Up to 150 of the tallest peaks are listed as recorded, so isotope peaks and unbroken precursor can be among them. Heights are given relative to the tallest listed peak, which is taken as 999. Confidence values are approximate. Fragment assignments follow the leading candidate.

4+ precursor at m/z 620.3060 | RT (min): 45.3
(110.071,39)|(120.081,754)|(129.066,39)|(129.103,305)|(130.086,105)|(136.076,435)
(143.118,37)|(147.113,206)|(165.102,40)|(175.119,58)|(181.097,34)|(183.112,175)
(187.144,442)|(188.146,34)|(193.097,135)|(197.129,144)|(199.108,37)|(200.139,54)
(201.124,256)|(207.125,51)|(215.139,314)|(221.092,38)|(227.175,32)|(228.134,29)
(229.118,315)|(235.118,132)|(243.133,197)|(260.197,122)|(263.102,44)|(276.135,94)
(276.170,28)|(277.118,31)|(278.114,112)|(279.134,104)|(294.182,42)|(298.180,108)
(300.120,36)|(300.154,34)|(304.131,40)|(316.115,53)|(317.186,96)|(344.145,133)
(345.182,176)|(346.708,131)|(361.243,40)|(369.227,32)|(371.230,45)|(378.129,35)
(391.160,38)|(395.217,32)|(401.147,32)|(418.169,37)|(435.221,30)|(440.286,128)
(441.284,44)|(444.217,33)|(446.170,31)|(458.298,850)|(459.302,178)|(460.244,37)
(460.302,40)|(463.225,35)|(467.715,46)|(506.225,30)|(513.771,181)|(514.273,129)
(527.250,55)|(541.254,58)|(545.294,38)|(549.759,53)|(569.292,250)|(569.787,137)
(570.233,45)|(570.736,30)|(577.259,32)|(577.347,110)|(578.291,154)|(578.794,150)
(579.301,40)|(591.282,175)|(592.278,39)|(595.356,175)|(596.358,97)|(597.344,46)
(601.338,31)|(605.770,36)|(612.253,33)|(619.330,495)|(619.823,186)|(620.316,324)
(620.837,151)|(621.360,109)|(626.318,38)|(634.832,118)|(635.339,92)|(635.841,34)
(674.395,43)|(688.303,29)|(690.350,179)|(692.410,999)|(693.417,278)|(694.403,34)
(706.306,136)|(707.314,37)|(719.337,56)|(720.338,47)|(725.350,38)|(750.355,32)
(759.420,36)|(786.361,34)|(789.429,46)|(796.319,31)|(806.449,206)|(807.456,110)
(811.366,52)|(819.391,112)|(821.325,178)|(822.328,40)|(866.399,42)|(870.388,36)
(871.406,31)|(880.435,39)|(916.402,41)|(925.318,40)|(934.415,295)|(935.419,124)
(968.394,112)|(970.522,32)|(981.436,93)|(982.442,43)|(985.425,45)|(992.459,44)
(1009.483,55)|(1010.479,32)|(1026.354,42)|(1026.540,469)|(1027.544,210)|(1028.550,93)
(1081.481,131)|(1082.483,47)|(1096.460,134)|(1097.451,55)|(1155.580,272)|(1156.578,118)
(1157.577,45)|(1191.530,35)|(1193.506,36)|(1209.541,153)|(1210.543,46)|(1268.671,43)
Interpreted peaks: y6 692.410; y4 458.298; Imm-F 120.081; y9 1026.540; TI-CO internal 187.144; Imm-Y 136.076; b2 229.118; TI internal 215.139; y1-H2O 129.103; b8 934.415; y6 isotope 693.417; y10 1155.580; a2 201.124; y10-H2O++ 569.292; y9 isotope 1027.544; y7 806.449; y1 147.113; IE internal 243.133; y9++ 513.771; b6 690.350; y4 isotope 459.302; y5 595.356; y10++ 578.291; b10 1209.541; y10++ isotope 578.794; TI-H2O internal 197.129; y10-NH3++ 569.787; GY-CO internal 193.097; b3 344.145; PH internal 235.118; y6++ 346.708; b9 1081.481; y9++ isotope 514.273; y4-H2O 440.286; b8 isotope 935.419; y2 260.197; y10 isotope 1156.578; y11++ 634.832; b7 819.391; YN internal 278.114; y7 isotope 807.456; y5-H2O 577.347; y5++ 298.180; y1-NH3 130.086; y5 isotope 596.358; FQ internal 276.135; y9 2nd isotope 1028.550; y11++ isotope 635.339; b9++ 541.254; KA internal 200.139; AED internal 316.115; PH-CO internal 207.125; b9 isotope 1082.483; b10 isotope 1210.543; b8++ 467.715; y7-NH3 789.429; y10 2nd isotope 1157.577; DF internal 263.102; y11 1268.671; y6-H2O 674.395; b8-H2O 916.402; y3 361.243; y10++ 2nd isotope 579.301; y4 2nd isotope 460.302; Imm-H 110.071; DFQ internal 391.160; y11-NH3++ 626.318; GY internal 221.092; PT internal 199.108; b10-H2O 1191.530; DDF internal 378.129; IEG internal 300.154; y11++ 2nd isotope 635.841; PT-H2O internal 181.097; TI-CO internal isotope 188.146; y19+++ 750.355; y7-NH3++ 395.217; DDFK internal 506.225; FK internal 276.170
Proposed sequence: IDDFKAEDFQIEGYNPHPTIK selected as M+1
Assignment confidence: 90%
Other contenders: none found
Mods: none
Chemical formula: C113H165N27O36
Theoretical neutral mass: 2476.1911 Da
Explained intensity: 72%
Backbone bonds with an ion: 16 of 20
From protein: Thymidylate synthase (TYMS, P04818)
Residues: 288-308
Protein's organism: Homo sapiens
Order not fixed by the main ion series: I1-D2, F4-A6, G13-Y14

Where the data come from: Sample source (organism): Homo sapiens. Enzyme used for proteolysis: trypsin. Acquired with HCD fragmentation.